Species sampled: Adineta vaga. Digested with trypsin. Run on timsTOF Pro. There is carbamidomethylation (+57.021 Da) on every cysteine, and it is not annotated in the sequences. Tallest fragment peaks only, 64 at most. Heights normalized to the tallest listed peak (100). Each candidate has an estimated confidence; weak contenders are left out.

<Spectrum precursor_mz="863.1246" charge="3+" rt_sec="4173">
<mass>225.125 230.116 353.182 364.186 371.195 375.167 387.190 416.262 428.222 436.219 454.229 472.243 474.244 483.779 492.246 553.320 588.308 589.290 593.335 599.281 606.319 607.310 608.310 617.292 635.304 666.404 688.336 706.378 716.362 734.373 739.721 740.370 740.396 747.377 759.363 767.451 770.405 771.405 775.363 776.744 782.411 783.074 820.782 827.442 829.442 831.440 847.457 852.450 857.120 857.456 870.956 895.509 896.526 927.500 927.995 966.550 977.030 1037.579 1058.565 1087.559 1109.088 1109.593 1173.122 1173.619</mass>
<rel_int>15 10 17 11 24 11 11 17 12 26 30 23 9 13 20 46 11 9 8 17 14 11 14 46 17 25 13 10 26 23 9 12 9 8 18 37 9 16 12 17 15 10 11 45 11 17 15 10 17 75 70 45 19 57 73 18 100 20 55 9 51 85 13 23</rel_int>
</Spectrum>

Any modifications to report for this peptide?
No modifications to list.

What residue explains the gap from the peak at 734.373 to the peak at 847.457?
The interval measures 113.084 and matches leucine or isoleucine (L/I), residue mass 113.084.

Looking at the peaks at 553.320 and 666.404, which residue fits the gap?
Gap of 113.084 observed, consistent with residue mass 113.084 for leucine or isoleucine (L/I).

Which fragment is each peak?
416.262: y4, 553.320: y5, 666.404: y6, 767.451: y7, 895.509: y8, 966.550: y9, 483.779: y9^2+, 1037.579: y10, 827.442: y15^2+, 870.956: y16^2+, 927.500: y17^2+, 977.030: y18^2+, 1058.565: y19^2+, 1109.088: y20^2+, 1173.122: y21^2+, 782.411: y21^3+, 371.195: b3, 472.243: b4, 635.304: b5, 734.373: b6, 847.457: b7, 770.405: y14-NH3^2+, 225.125: b2-H2O, 353.182: b3-H2O, 454.229: b4-H2O, 617.292: b5-H2O, 716.362: b6-H2O, 829.442: b7-H2O, 607.310: a5, 706.378: a6, 857.120: precursor-H2O^3+, 857.456: precursor-NH3^3+, 230.116: internal QT, 364.186: internal TYV, 492.246: internal QTYV, 688.336: internal PDKEFA, 927.995: y17^2+ isotope, 1109.593: y20^2+ isotope, 1173.619: y21^2+ isotope

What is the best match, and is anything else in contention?
1. ELQTYVLSPDKEFAAQTIHAIGR, 0.99